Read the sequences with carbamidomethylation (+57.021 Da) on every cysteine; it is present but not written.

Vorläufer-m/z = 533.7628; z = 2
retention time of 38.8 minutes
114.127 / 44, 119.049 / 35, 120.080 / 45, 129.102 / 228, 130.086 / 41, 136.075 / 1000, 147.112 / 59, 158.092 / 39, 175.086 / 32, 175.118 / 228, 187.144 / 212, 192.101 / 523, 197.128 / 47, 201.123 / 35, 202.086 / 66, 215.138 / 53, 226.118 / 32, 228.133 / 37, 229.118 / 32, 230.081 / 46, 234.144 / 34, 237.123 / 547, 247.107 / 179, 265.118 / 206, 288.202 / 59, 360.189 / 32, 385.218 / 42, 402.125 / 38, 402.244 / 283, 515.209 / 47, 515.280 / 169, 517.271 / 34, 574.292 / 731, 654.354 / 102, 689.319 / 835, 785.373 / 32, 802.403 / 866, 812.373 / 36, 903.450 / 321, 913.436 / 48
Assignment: YTLDGDNIR
Estimated confidence: 99%
Modifications: none | Molecular formula: C45H71N13O17 | Calculated monoisotopic mass: 1065.5091 Da | Explained intensity: 79% | Protein match: Bifunctional 3'-phosphoadenosine 5'-phosphosulfate synthase 1 (PAPSS1, O43252) | Position in protein: 84-92 | Taxon: Homo sapiens | Measured neutral mass: 1065.511 Da | Residues the ladder does not order: none
Annotated peaks: 175.118: y1; 288.202: y2; 402.244: y3; 517.271: y4; 574.292: y5; 689.319: y6; 802.403: y7; 903.450: y8; 265.118: b2; 158.092: y1-NH3; 385.218: y3-NH3; 785.373: y7-NH3; 247.107: b2-H2O; 360.189: b3-H2O; 237.123: a2; 187.144: internal TL-CO; 197.128: internal TL-H2O; 201.123: internal LD-CO; 215.138: internal TL; 228.133: internal NI; 229.118: internal LD; 402.125: internal DGDN; 136.075: imm Y

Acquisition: Biological source: Homo sapiens. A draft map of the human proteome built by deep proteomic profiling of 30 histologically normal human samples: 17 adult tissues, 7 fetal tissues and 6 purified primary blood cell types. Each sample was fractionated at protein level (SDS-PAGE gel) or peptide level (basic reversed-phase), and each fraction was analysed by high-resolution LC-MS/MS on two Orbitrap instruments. Conditions of this sample: clinical group: histologically normal; time: adult; material: CD8+ T cells; extract: basic reversed-phase peptide fractionation; method: basic reversed-phase fractionation, LTQ Orbitrap Elite; fraction: 22. The method of fragmentation was HCD.